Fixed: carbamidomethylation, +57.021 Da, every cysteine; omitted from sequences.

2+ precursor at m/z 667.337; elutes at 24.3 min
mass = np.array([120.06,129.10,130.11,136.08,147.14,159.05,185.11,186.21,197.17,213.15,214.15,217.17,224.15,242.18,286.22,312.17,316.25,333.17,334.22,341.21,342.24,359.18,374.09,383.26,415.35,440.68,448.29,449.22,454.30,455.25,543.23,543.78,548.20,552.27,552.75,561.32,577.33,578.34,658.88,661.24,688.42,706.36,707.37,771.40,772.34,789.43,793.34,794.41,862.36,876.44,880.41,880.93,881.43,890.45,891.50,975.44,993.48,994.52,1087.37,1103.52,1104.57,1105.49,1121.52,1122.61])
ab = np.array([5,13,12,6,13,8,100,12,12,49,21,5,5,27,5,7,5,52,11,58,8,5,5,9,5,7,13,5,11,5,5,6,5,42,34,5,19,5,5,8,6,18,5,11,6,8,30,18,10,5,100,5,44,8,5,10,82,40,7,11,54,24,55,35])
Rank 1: VIQLSSEEDWK
Conf.: confident, 99%
Molecular formula: C59H92N14O21
Cleavages seen: 9 of 10
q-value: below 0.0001
Species: Nitrosopumilus maritimus
Neutral mass: 1332.659 Da
Peak annotations:
m/z 129.10: y1-H2O
m/z 147.14: y1
m/z 159.05: immonium W
m/z 185.11: a2
m/z 213.15: b2
m/z 316.25: y2-NH3
m/z 333.17: y2
m/z 341.21: b3
m/z 440.68: y7 2+
m/z 448.29: y3
m/z 449.22: y3 13C
m/z 454.30: b4
m/z 561.32: y9 2+
m/z 577.33: y4
m/z 578.34: y4 13C
m/z 688.42: y5-H2O
m/z 706.36: y5
m/z 707.37: y5 13C
m/z 793.34: y6
m/z 794.41: y6 13C
m/z 862.36: y7-H2O
m/z 880.41: y7
m/z 975.44: y8-H2O
m/z 993.48: y8
m/z 994.52: y8 13C
m/z 1103.52: y9-H2O
m/z 1121.52: y9
m/z 1122.61: y9 13C

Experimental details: Sample species: Nitrosopumilus maritimus SCM1. Recorded for this sample: strain: SCM1; material: whole cells; medium: trace metal clean medium with 1 mM ammonia. The peptides come from proteins digested with trypsin. The mass spectrometer was Orbitrap Fusion. Low-resolution MS/MS; allow 0.5 m/z on fragment masses.